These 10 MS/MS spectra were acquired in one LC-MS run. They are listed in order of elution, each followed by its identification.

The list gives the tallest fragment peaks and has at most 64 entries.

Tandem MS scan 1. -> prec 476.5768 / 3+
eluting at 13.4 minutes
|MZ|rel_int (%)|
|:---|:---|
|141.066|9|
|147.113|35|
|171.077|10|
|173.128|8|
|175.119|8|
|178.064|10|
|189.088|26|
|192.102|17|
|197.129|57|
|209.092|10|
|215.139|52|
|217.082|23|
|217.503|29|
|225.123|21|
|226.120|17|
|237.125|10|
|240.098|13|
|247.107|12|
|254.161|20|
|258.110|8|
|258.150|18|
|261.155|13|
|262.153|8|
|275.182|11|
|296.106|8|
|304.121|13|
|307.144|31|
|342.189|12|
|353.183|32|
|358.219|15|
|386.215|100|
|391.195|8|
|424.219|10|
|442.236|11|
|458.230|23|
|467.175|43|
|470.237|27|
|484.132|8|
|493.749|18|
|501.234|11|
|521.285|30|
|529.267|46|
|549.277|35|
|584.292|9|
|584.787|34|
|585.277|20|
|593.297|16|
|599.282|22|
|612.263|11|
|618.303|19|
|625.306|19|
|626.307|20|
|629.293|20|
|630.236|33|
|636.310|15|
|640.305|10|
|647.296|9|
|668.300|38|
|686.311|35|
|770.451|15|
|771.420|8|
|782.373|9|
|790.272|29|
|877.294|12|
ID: ELQAAPREEQEK
ID confidence: 90%
Theoretical neutral mass: 1426.7052 Da
Peaks accounted for: 147.11 (y1), 458.23 (y7^2), 493.75 (y8^2), 529.27 (y9^2), 593.30 (y10^2), 584.29 (y10-H2O^2), 584.79 (y10-NH3^2), 225.12 (b2-H2O), 353.18 (b3-H2O), 424.22 (b4-H2O), 215.14 (a2), 640.31 (PREEQ internal)
Further peaks fit a co-eluting peptide: RTQYSC[Carbamidomethyl]YC[Carbamidomethyl]C[Carbamidomethyl]K (3+), giving 307.14 (y2), 386.22 (b3), 467.18 (y3), 549.28 (b4), 630.24 (y4), 636.31 (b5), 790.27 (y5)

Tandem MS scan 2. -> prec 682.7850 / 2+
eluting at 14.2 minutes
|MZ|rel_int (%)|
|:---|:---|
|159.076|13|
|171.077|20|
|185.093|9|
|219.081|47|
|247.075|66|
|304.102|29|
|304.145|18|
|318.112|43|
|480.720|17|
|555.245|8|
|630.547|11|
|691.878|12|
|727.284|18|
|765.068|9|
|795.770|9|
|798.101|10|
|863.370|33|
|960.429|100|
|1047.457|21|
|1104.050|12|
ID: DMASPPSDSNESK
ID confidence: 90%
Theoretical neutral mass: 1363.5562 Da
Peaks accounted for: 863.37 (y8), 960.43 (y9), 480.72 (y9^2), 1047.46 (y10), 247.08 (b2), 318.11 (b3), 219.08 (a2), 159.08 (AS internal), 185.09 (SP internal)

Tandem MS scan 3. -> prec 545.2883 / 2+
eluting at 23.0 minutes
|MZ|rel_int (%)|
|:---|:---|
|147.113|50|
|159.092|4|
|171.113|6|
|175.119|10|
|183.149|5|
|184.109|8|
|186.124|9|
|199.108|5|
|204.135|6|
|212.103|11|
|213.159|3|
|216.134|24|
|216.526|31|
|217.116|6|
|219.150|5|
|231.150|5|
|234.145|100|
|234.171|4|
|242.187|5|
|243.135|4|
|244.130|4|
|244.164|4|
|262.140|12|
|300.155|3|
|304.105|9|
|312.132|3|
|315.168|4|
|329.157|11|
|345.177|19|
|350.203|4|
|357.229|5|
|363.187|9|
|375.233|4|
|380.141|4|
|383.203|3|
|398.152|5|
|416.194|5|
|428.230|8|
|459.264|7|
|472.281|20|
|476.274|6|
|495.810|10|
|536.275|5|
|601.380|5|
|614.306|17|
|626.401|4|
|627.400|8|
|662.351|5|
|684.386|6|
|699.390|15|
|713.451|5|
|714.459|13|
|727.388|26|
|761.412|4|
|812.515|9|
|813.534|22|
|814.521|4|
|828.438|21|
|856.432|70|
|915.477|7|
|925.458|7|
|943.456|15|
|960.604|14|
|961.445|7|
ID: GDRVWLESK
ID confidence: 99%
Theoretical neutral mass: 1088.5615 Da
Peaks accounted for: 147.11 (y1), 234.15 (y2), 363.19 (y3), 476.27 (y4), 662.35 (y5), 761.41 (y6), 459.26 (y7^2), 329.16 (b3), 428.23 (b4), 614.31 (b5), 727.39 (b6), 856.43 (b7), 943.46 (b8), 216.13 (y2-H2O), 217.12 (y2-NH3), 345.18 (y3-H2O), 312.13 (b3-NH3), 925.46 (b8-H2O), 699.39 (a6), 828.44 (a7), 243.14 (LE internal), 159.09 (imm. W)

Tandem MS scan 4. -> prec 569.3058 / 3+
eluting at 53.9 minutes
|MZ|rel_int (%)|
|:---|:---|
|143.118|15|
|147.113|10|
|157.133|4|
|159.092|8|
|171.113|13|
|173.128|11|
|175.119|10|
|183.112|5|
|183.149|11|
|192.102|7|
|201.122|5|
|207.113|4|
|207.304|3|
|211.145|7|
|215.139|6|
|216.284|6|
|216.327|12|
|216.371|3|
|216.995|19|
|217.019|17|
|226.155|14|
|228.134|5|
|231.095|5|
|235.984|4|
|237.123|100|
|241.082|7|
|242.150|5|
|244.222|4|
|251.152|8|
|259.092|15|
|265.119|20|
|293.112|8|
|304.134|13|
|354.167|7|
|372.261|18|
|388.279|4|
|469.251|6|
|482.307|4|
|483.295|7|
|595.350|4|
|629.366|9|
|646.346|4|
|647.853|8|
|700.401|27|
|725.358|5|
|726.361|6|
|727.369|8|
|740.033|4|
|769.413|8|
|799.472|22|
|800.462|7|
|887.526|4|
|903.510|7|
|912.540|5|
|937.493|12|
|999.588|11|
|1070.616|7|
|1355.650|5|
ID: TYEEIASLVAEQPKK
ID confidence: 99%
Theoretical neutral mass: 1704.8934 Da
Peaks accounted for: 147.11 (y1), 372.26 (y3), 629.37 (y5), 700.40 (y6), 799.47 (y7), 912.54 (y8), 999.59 (y9), 1070.62 (y10), 265.12 (b2), 482.31 (y4-H2O), 483.30 (y4-NH3), 242.15 (y4-NH3^2), 237.12 (a2), 143.12 (VA-CO internal), 171.11 (VA internal), 173.13 (SL-CO internal), 183.11 (SL-H2O internal), 201.12 (SL internal), 226.16 (PK internal), 241.08 (EE-H2O internal), 259.09 (EE internal), 293.11 (YE internal)

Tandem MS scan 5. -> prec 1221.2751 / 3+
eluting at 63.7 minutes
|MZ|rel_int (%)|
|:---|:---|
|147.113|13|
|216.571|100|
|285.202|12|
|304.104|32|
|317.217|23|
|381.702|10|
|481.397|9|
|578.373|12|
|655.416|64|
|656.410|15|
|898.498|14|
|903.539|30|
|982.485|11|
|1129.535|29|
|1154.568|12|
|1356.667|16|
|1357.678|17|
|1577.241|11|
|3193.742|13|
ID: RKPPVPLDWAEVQSQGEETSASDQQNEPQLGLK
ID confidence: 90%
Theoretical neutral mass: 3660.8020 Da
Peaks accounted for: 147.11 (y1), 317.22 (y3), 655.42 (y6), 898.50 (y8), 1356.67 (y12), 285.20 (b2), 578.37 (b5), 903.54 (b8), 1357.68 (y12 M+1)

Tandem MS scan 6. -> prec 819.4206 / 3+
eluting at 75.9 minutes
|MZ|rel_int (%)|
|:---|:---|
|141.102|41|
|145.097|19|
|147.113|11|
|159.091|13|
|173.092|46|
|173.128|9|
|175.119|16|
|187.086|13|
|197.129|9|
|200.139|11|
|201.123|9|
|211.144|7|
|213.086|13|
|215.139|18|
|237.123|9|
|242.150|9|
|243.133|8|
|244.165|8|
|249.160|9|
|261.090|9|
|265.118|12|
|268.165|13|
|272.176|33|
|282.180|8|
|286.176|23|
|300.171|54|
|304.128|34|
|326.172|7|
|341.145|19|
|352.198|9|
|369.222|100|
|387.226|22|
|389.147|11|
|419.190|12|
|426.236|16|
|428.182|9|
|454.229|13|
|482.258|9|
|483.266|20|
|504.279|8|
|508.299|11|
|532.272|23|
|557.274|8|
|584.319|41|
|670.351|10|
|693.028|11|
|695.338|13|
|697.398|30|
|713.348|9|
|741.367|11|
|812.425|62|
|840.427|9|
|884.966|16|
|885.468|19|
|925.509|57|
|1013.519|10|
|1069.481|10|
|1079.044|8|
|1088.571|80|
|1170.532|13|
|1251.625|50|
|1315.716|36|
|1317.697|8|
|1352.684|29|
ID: LWMEQPENIPTC[Carbamidomethyl]IALRPYPK
ID confidence: 90%
Theoretical neutral mass: 2455.2392 Da
Peaks accounted for: 147.11 (y1), 244.17 (y2), 504.28 (y4), 1315.72 (y11), 884.97 (y15^2), 1013.52 (y17^2), 1079.04 (y18^2), 300.17 (b2), 272.18 (a2), 159.09 (imm. W), 885.47 (y15^2 M+1)
Further peaks fit a co-eluting peptide: TALTYYLDITNPPR (2+), giving 173.09 (b2), 175.12 (y1), 286.18 (b3), 369.22 (y3), 387.23 (b4), 483.27 (y4), 697.40 (y6), 713.35 (b6), 812.43 (y7), 925.51 (y8), 1088.57 (y9), 1352.68 (y11)

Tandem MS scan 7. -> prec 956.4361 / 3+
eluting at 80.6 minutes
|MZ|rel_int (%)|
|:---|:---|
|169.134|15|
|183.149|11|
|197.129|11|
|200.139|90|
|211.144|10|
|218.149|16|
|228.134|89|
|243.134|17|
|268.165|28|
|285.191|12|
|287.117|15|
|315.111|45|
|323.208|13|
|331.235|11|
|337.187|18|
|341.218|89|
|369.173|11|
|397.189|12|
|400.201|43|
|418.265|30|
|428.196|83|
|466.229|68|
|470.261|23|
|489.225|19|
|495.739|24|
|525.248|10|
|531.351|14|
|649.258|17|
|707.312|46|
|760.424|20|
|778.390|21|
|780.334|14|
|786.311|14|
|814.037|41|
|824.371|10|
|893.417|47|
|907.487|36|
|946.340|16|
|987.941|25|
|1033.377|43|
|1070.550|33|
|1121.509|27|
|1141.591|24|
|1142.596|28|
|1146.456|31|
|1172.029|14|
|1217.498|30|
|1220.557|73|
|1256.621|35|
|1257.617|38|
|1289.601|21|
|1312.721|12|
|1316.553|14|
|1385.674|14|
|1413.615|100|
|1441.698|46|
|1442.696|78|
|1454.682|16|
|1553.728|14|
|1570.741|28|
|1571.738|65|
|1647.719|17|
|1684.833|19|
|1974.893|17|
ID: LPGC[Carbamidomethyl]PPGVDPMVSFPVALSC[Carbamidomethyl]HC[Carbamidomethyl]GPC[Carbamidomethyl]R
ID confidence: 95%
Not ruled out: PLGC[Carbamidomethyl]PPGVDPMVSFPVALSC[Carbamidomethyl]HC[Carbamidomethyl]GPC[Carbamidomethyl]R (prob. 5%)
Two adjacent residues could be the other way round.
Theoretical neutral mass: 2866.2845 Da
Peaks accounted for for the leading candidate: 489.23 (y4), 649.26 (y5), 786.31 (y6), 946.34 (y7), 1033.38 (y8), 1146.46 (y9), 1217.50 (y10), 1316.55 (y11), 1413.62 (y12), 707.31 (y12^2), 1647.72 (y14), 824.37 (y14^2), 1974.89 (y17), 987.94 (y17^2), 1172.03 (y21^2), 211.14 (b2), 268.17 (b3), 428.20 (b4), 525.25 (b5), 778.39 (b8), 893.42 (b9), 1121.51 (b11), 1454.68 (b14), 1289.60 (b13-H2O), 183.15 (a2), 400.20 (a4), 315.11 (PGC[Carbamidomethyl] internal), 466.23 (PPGVD internal)
Further peaks fit a co-eluting peptide: NLLEGQDAYFNDLSLAK (2+), giving 218.15 (y2), 228.13 (b2), 331.24 (y3), 341.22 (b3), 418.27 (y4), 470.26 (b4), 531.35 (y5), 760.42 (y7), 907.49 (y8), 1070.55 (y9), 1141.59 (y10), 1256.62 (y11), 1441.70 (y13), 1570.74 (y14)

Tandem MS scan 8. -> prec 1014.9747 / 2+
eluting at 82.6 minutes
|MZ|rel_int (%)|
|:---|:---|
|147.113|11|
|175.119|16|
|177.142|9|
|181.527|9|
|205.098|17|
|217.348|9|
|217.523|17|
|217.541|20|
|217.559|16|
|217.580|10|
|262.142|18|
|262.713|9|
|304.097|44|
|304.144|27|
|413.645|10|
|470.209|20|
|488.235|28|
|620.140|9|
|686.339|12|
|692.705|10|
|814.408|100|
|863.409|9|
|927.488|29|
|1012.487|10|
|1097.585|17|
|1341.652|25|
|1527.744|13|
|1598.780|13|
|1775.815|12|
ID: GGMGQAWDEGLLPAGLGDER
ID confidence: 90%
Theoretical neutral mass: 2027.9371 Da
Peaks accounted for: 175.12 (y1), 814.41 (y8), 927.49 (y9), 1097.59 (y11), 1341.65 (y13), 1527.74 (y14), 1598.78 (y15)

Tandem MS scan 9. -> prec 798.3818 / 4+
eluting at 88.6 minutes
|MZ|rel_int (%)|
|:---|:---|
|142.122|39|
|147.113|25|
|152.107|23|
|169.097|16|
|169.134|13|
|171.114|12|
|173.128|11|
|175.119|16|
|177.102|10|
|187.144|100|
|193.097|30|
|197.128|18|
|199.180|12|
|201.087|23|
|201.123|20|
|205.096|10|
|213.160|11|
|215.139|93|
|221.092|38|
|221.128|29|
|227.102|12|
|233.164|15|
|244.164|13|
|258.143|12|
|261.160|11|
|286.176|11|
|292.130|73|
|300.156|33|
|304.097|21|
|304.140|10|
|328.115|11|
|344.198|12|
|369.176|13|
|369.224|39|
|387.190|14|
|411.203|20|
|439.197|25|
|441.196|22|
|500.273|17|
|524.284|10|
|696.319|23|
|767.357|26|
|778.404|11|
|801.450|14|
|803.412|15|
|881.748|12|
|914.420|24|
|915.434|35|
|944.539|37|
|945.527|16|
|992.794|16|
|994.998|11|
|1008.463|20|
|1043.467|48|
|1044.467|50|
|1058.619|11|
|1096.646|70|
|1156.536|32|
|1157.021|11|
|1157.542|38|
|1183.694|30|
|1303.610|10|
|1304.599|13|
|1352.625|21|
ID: LTFGESLMTHAMTFTAVSEKDDQEGGFIK
ID confidence: 90%
Theoretical neutral mass: 3189.4999 Da
Peaks accounted for: 147.11 (y1), 261.16 (y5^2), 778.40 (y7), 1008.46 (y9), 1352.63 (y12), 1156.54 (y21^2), 881.75 (y24^3), 992.79 (y27^3), 215.14 (b2), 197.13 (b2-H2O), 344.20 (b3-H2O), 187.14 (a2), 258.14 (AVS internal)
Further peaks fit a co-eluting peptide: GYAFIEFASFEDAK (2+), giving 221.09 (b2), 292.13 (b3), 439.20 (b4), 696.32 (y6), 767.36 (y7), 914.42 (y8), 1043.47 (y9), 1303.61 (y11)

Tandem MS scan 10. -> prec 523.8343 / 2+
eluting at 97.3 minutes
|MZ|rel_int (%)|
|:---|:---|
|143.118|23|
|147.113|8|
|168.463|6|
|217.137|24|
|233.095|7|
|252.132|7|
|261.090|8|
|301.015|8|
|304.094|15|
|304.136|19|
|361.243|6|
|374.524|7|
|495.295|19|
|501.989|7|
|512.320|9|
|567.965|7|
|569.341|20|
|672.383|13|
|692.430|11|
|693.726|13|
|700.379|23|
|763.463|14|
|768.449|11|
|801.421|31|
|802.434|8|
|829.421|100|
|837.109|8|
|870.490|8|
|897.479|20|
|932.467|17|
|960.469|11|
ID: GILAAFLTLK
ID confidence: 90%
Theoretical neutral mass: 1045.6536 Da
Peaks accounted for: 147.11 (y1), 361.24 (y3), 692.43 (y6), 763.46 (y7), 143.12 (a2)

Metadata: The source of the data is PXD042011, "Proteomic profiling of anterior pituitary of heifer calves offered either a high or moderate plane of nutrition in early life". The sample was obtained from Bos taurus. The sample: material: anterior pituitary; treatment: high plane of nutrition; time: 21 weeks of age. The peptides come from proteins digested with trypsin. Which instrument and fragmentation? Q Exactive HF and HCD.